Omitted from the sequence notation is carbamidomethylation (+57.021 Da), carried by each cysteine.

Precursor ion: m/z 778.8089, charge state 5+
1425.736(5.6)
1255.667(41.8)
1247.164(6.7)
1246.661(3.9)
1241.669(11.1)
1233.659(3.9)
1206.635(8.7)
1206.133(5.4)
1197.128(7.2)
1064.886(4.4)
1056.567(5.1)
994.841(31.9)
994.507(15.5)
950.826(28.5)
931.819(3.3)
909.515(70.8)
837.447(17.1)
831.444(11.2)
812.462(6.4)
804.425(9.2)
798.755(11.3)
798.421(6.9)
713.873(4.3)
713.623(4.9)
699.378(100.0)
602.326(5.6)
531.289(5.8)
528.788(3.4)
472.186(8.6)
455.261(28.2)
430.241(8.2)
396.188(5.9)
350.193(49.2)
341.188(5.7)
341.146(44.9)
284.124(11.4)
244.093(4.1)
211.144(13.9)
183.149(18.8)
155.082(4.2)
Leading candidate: TLDDRDLKVPISDIMRPGSSLTVPGEGMPLPATPSAR - strong
Molecular formula: C167H281N47O55S2; Calculated mass: 3889.0078 Da; Mass error: +0.1 ppm; Share of listed intensity explained: 90%; Cleavages seen: 11 of 36; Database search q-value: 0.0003; Measured neutral mass: 3889.008 Da; Order taken from the database: T1-V9, P10-T22, P24-E26, P34-R37
Annotated peaks:
1425.736(5.6) b27^2+
1255.667(41.8) b23^2+
1247.164(6.7) b23-17^2+
1246.661(3.9) b23-18^2+
1241.669(11.1) unassigned
1233.659(3.9) unassigned
1206.635(8.7) b22^2+ 13C
1206.133(5.4) b22^2+
1197.128(7.2) b22-18^2+
1064.886(4.4) unassigned
1056.567(5.1) b9
994.841(31.9) b28^3+ 13C
994.507(15.5) b28^3+
950.826(28.5) b27^3+
931.819(3.3) b26^3+
909.515(70.8) y9
837.447(17.1) b23^3+
831.444(11.2) unassigned
812.462(6.4) y8
804.425(9.2) b22^3+
798.755(11.3) unassigned
798.421(6.9) unassigned
713.873(4.3) unassigned
713.623(4.9) unassigned
699.378(100.0) y7
602.326(5.6) y6
531.289(5.8) y5
528.788(3.4) b9^2+
472.186(8.6) int. PGEGM
455.261(28.2) y9^2+
430.241(8.2) y4
396.188(5.9) unassigned
350.193(49.2) y7^2+
341.188(5.7) y7-18^2+
341.146(44.9) int. PGEG
284.124(11.4) int. PGE
244.093(4.1) int. GEG
211.144(13.9) int. PI
183.149(18.8) int. PI-28
155.082(4.2) int. PG

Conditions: The sample analysed here came from Chlamydomonas reinhardtii. Experimental condition: strain: CC-4422 (dhc1b-3, mt+); genotype: dhc1b-3 temperature-sensitive dynein-2 heavy chain mutant; material: cilia; treatment: 34 °C for 10 hours, in situ DSSO cross-linking; medium: Tris-acetate-phosphate (TAP); extract: DSSO cross-linked peptides, size exclusion chromatography fraction; fraction: SEC B2. The protease used was trypsin. Data acquired on Orbitrap Eclipse.